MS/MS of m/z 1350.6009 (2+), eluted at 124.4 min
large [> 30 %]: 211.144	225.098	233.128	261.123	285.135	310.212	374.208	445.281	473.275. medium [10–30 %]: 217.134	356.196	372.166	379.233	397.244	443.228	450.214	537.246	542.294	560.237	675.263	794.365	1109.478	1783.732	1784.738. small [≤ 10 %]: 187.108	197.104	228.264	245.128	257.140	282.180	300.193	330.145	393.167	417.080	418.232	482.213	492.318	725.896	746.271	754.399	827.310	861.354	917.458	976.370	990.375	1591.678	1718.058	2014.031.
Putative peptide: YPIVSIEDPFAEDDWEAWSHFF (confidence 0.90)
PTMs: none
Chemical formula: C130H166N26O38
Theoretical neutral mass: 2699.1856 Da
Matched intensity: 60%
Cleavages seen: 8 of 21
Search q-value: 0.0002
Cleavage: one end was not made by the enzyme
Order not shown by the fragments: Y1-P2, S5-D8, P9-D14, W15-E16, A17-W18, H20-F22
Peak identities: 233.128 is a2; 261.123 is b2; 282.180 is internal IVS-H2O; 300.193 is internal IVS; 310.212 is internal PIV; 356.196 is b3-H2O; 372.166 is internal SHF; 374.208 is b3; 397.244 is internal PIVS; 445.281 is a4; 450.214 is y3; 473.275 is b4; 482.213 is internal AWSH; 537.246 is y4; 542.294 is b5-H2O; 560.237 is internal PFAED; 675.263 is internal PFAEDD; 794.365 is y6; 917.458 is b8; 1109.478 is y8; 1783.732 is y14

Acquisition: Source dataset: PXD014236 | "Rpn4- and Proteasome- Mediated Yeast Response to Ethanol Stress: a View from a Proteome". The material is from Saccharomyces cerevisiae. The sample: medium: YPD. Protease: trypsin. Acquisition instrument: Q Exactive HF.